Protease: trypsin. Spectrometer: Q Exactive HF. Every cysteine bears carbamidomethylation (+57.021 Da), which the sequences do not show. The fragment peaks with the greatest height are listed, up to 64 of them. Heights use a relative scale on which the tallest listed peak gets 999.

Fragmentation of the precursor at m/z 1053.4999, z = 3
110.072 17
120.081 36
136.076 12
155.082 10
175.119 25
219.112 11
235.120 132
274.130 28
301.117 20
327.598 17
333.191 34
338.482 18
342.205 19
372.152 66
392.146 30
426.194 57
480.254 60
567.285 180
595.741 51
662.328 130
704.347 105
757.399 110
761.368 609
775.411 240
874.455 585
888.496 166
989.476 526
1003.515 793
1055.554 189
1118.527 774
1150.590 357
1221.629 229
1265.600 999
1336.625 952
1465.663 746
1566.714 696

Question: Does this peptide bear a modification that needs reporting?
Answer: Nope.

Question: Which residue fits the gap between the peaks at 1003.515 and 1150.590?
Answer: The gap equals 147.075 and corresponds to phenylalanine (F), which has a residue mass of 147.068.

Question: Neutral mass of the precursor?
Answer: The m/z less the proton mass (1.00728), all multiplied by 3, is 3157.478 Da.

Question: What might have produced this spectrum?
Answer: HPGGVDVLLDFAGQDATEAFEDIGHSFSAR
Reliability: 99%
Other possibilities: none

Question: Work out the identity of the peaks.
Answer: 175.119 y1, 333.191 y3, 480.254 y4, 567.285 y5, 704.347 y6, 761.368 y7, 874.455 y8, 989.476 y9, 1118.527 y10, 1265.600 y11, 1336.625 y12, 1465.663 y13, 1566.714 y14, 235.120 b2, 662.328 b7, 775.411 b8, 888.496 b9, 1003.515 b10, 1150.590 b11, 1221.629 b12, 274.130 b3-H2O, 757.399 b8-H2O, 155.082 internal PG, 219.112 internal FA, 301.117 internal GQD, 342.205 internal LLD, 372.152 internal AGQD, 392.146 internal FED, 110.072 imm. H, 120.081 imm. F

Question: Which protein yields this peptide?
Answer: Cytochrome b5 family heme/steroid binding domain-containing protein (BN1205_055350, B9PX54, Toxoplasma gondii), residues 45 to 74.

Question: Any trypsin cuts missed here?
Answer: No.

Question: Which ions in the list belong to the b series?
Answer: b2, b7, b8, b9, b10, b11 and b12.